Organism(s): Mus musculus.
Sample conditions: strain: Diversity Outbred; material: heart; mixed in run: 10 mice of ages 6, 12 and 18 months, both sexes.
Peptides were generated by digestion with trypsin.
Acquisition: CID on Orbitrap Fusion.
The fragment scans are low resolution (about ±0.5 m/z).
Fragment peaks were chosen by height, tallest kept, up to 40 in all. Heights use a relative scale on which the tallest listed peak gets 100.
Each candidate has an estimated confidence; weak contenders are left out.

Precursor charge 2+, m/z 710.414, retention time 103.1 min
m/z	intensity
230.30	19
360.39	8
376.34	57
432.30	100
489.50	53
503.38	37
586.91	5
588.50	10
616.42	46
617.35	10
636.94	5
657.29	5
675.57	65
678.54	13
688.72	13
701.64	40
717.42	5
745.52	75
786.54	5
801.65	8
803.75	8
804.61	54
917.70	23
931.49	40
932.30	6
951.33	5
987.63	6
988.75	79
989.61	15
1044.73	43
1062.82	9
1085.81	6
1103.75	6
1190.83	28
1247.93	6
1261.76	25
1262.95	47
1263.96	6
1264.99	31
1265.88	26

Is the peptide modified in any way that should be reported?
Yes. Modification(s): a TMT 6/10/11-plex tag on the N-terminus and a TMT 6/10/11-plex tag on K8.

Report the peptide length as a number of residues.
It contains 8 residues.

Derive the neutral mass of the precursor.
A neutral mass of 1418.813 Da follows from (m/z − 1.00728) × 2.

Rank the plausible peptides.
[+229.1629]-SDAIEWLK[+229.1629] [99%]

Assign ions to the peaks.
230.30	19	n/a
360.39	8	n/a
376.34	57	y1
432.30	100	b2
489.50	53	y2
503.38	37	b3
586.91	5	n/a
588.50	10	a4
616.42	46	b4
617.35	10	b4 M+1
636.94	5	n/a
657.29	5	n/a
675.57	65	y3
678.54	13	n/a
688.72	13	n/a
701.64	40	p-H2O^2
717.42	5	a5
745.52	75	b5
786.54	5	y4-H2O
801.65	8	n/a
803.75	8	n/a
804.61	54	y4
917.70	23	y5
931.49	40	b6
932.30	6	b6 M+1
951.33	5	n/a
987.63	6	n/a
988.75	79	y6
989.61	15	y6 M+1
1044.73	43	b7
1062.82	9	n/a
1085.81	6	y7-H2O
1103.75	6	y7
1190.83	28	n/a
1247.93	6	n/a
1261.76	25	n/a
1262.95	47	n/a
1263.96	6	n/a
1264.99	31	n/a
1265.88	26	n/a

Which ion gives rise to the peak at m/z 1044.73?
The signal at m/z 1044.73 is annotated b7: the first 7 residues (SDAIEWL), charge 1+.